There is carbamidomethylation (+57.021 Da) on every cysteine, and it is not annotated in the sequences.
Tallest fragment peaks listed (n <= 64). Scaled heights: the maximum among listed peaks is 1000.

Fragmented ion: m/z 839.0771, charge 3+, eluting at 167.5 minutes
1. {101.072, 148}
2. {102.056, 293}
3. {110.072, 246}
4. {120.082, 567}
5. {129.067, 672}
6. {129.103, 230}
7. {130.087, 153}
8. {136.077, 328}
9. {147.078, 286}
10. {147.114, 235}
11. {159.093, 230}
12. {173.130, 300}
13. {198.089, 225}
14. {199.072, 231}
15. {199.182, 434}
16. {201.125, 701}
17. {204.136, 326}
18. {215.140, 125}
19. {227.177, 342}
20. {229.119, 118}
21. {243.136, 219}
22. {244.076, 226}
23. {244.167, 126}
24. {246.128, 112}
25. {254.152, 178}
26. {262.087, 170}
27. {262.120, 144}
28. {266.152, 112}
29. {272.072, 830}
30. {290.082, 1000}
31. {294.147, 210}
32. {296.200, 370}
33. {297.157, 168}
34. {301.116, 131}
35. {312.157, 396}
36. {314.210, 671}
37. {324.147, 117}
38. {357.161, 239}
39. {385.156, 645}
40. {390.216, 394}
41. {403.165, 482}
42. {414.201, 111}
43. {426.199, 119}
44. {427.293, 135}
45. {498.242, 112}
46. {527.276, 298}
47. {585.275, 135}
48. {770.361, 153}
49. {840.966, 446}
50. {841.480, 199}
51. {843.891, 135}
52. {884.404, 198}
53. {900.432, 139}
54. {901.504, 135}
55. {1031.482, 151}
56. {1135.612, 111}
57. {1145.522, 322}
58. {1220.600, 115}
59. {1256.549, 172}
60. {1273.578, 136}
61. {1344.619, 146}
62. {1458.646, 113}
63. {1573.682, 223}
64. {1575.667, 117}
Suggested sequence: ECLISLLIDNAQNFNNEHWGK [confident, 99%]
Mods: only the fixed ones
Elemental formula: C110H167N31O35S
Calculated mass: 2514.1962 Da
Explained intensity: 70%
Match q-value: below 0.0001
Source protein: Arf family guanine nucleotide exchange factor (SEC7, Q5ANF9)
Taxon: Candida albicans
Precursor neutral mass: 2514.209 Da
Residues the ladder does not order: E1-C2, I4-L6, N16-E17
Annotated peaks:
| m/z | ion |
|---|---|
| 101.072 | imm Q |
| 102.056 | a1 |
| 110.072 | imm H |
| 120.082 | imm F |
| 129.103 | y1-H2O |
| 130.087 | y1-NH3 |
| 147.114 | y1 |
| 159.093 | imm W |
| 173.130 | int IS-CO |
| 199.182 | int LI-CO |
| 201.125 | int IS |
| 204.136 | y2 |
| 227.177 | int LI |
| 229.119 | int ID |
| 262.087 | a2 |
| 262.120 | int NF |
| 272.072 | b2-H2O |
| 290.082 | b2 |
| 296.200 | int LIS-H2O |
| 301.116 | int DNA |
| 314.210 | int LIS |
| 324.147 | int HW |
| 385.156 | b3-H2O |
| 390.216 | y3 |
| 403.165 | b3 |
| 414.201 | int IDNA |
| 427.293 | int LISL |
| 498.242 | b4-H2O |
| 527.276 | y4 |
| 585.275 | b5-H2O |
| 770.361 | y6 |
| 843.891 | y14++ |
| 884.404 | y7 |
| 900.432 | y15++ |
| 1031.482 | y8 |
| 1145.522 | y9 |
| 1256.549 | y10-NH3 |
| 1273.578 | y10 |
| 1344.619 | y11 |
| 1458.646 | y12 |
| 1573.682 | y13 |

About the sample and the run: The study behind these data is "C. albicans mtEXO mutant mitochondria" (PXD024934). This one is from Candida albicans. Proteins were subjected to digestion with trypsin. Mass spectrometer LTQ Orbitrap Elite, fragmentation HCD.